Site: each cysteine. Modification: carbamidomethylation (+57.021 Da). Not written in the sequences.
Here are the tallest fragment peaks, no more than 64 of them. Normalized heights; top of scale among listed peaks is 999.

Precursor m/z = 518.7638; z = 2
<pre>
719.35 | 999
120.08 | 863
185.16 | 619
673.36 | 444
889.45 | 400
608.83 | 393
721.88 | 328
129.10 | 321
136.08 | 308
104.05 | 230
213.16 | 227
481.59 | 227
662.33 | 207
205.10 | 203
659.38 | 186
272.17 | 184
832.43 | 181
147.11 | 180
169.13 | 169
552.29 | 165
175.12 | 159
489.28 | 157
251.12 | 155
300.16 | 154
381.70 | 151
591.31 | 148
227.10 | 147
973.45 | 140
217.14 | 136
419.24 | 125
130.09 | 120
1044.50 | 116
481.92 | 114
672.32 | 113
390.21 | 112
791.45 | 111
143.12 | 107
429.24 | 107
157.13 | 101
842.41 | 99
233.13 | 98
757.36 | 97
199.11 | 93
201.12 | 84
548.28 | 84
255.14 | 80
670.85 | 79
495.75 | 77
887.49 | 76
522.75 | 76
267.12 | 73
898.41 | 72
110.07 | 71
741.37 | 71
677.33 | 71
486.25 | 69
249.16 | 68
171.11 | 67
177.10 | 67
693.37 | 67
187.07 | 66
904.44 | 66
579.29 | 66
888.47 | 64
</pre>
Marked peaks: 175.12 [y1]; 272.17 [y2]; 419.24 [y3]; 548.28 [y4]; 662.33 [y5]; 719.35 [y6]; 832.43 [y7]; 889.45 [y8]; 205.10 [b2]; 255.14 [y2-NH3]; 177.10 [a2]; 120.08 [immonium F]
ID: FGIGNEFPR [very high]
PTMs: none | Molecular formula: C48H69N13O13 | Theoretical neutral mass: 1035.5138 Da | Mass error: -0.7 ppm | Source protein: Peptidyl-tRNA hydrolase (pth, A0A414LI91) | Residues: 131-139 | Protein's organism: Bacteroides intestinalis | Order taken from the database: none

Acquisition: Protease: trypsin. The spectra come from Orbitrap Exploris 480, and fragmentation was by HCD.